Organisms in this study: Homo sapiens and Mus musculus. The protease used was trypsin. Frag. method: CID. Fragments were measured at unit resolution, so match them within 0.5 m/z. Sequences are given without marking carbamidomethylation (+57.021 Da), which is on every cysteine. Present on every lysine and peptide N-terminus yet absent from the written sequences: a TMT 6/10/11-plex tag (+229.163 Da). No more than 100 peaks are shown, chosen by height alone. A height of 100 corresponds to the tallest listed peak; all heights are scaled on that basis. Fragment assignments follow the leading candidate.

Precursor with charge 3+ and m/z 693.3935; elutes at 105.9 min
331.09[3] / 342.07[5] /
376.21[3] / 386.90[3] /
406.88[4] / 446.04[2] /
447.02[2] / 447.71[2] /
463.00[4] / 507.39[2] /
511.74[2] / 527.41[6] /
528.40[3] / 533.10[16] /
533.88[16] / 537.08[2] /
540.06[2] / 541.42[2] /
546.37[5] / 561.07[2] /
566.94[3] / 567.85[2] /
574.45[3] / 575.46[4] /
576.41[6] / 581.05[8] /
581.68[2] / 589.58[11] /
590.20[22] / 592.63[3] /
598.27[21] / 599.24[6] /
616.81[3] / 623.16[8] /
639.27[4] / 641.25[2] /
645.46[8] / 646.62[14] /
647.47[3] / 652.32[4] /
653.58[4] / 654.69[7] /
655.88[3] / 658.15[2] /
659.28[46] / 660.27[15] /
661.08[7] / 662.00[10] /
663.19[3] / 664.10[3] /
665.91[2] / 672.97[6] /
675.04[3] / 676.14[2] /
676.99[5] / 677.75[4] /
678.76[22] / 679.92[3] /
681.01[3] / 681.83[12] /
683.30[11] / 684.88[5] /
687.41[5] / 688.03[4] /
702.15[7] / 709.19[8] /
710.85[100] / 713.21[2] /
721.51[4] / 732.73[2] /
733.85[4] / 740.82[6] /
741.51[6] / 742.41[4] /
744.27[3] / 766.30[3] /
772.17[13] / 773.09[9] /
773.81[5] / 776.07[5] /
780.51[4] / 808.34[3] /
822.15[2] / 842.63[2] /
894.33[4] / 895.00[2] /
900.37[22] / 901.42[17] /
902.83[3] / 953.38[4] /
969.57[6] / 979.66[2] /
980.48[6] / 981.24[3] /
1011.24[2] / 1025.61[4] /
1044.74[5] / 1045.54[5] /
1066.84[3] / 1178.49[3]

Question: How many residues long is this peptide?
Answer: 18 residues in total.

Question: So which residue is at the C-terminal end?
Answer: Arginine, i.e. R.

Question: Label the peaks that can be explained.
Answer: 376.21 [y3 +NSR] | 659.28 [y6 +PVS] | 772.17 [y7 +L] | 900.37 [y8 +Q] | 331.09 [b1 +T] | 598.27 [b4 +PVA] | 766.30 [b6 +PA] | 894.33 [b7 +Q] | 533.10 [b9++ +NG] | 1178.49 [b10 +I] | 590.20 [b10++] | 710.85 [b12++ +QL] | 683.30 [y13-H2O++] | 599.24 [b4 M+1] | 660.27 [y6 M+1] | 901.42 [y8 M+1]

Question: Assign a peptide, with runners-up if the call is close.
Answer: TPVAPAQNGIQLPVSNSR [secure]

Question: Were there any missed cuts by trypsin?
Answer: None were missed.

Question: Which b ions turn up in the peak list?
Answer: b1, b4, b6, b7, b9, b10 and b12.

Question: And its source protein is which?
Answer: Tubulin--tyrosine ligase (Ttl, P38585, Mus musculus), residues 107 to 124.

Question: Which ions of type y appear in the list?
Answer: y3, y6, y7 and y8.